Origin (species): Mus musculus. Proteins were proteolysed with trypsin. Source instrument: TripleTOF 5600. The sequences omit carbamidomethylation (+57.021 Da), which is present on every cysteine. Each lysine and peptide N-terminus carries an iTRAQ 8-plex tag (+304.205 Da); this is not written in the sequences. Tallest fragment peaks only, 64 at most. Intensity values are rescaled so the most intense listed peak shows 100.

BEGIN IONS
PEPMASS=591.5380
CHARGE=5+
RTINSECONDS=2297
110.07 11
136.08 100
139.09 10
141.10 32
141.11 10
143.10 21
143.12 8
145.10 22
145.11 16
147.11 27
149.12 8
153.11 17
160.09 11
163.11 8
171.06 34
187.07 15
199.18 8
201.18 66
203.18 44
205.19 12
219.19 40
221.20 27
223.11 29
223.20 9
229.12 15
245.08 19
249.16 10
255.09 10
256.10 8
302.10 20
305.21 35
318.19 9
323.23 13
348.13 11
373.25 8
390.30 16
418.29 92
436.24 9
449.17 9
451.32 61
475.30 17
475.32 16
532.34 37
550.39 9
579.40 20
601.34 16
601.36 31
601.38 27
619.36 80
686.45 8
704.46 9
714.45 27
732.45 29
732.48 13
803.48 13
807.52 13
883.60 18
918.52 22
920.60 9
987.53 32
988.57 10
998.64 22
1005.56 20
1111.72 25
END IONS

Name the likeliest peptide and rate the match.
LGGSLADSYLDEGFLLDKK [99%]

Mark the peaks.
imm(Y) at 136.08; internal LD at 229.12; internal DEG at 302.10; tag ion at 305.21; a1 at 390.30; b1 at 418.29; y1 at 451.32; b2 at 475.32; b3 at 532.34; b4-H2O at 601.36; b4 at 619.36; y6++ at 686.45; b5-H2O at 714.45; b5 at 732.45; b6 at 803.48; y2 at 883.60; b7 at 918.52; b8-H2O at 987.53; y3 at 998.64; b8 at 1005.56; y4 at 1111.72

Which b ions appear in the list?
b1, b2, b3, b4, b5, b6, b7 and b8.

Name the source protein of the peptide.
T-complex protein 1 subunit beta (Cct2, P80314), residues 205 to 223.

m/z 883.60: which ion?
The peak at m/z 883.60 is y2: the last 2 residues (KK), charge 1+.